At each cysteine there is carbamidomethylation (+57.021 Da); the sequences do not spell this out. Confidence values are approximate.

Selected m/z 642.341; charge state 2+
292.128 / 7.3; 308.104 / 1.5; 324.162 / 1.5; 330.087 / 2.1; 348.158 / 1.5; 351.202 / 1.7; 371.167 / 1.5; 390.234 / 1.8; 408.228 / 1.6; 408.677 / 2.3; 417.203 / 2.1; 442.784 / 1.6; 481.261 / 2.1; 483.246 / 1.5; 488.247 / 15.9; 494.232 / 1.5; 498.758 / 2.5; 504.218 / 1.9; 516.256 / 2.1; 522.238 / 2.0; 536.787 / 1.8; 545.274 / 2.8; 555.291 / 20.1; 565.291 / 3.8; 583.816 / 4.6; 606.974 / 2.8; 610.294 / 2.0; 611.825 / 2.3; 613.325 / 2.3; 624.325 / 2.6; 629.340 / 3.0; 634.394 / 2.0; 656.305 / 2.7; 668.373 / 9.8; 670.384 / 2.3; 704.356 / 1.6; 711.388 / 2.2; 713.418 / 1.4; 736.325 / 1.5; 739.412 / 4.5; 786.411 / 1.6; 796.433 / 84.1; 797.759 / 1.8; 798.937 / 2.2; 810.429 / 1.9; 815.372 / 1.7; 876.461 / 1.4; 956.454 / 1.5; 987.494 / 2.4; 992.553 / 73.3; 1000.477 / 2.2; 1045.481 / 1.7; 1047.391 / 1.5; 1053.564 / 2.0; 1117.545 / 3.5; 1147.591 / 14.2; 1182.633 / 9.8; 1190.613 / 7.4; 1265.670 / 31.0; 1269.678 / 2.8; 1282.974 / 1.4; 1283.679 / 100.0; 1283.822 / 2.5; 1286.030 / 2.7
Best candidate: TWK[Lactyl]GAIFGGFK
How sure: 0.90
Share of listed intensity explained: 52% | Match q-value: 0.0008 | Source protein: Alcohol dehydrogenase 1 (Adh1, P00329) | Neutral mass: 1282.667 Da
Ion assignments:
y3: 351.202
y4: 408.228
b3: 488.247
b4: 545.274
y5: 555.291
y6: 668.373
b6-H2O: 711.388
y7: 739.412
y8: 796.433
b7: 876.461
y10: 1182.633
parent: 1283.679

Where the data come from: The sample was obtained from Mus musculus. Sample details: material: kidney. Enzymatic digestion was performed using trypsin. Mass spectrometer: timsTOF Pro. These are deconvoluted peaks, so an ion of higher charge, the precursor included, can appear at its 1+ m/z.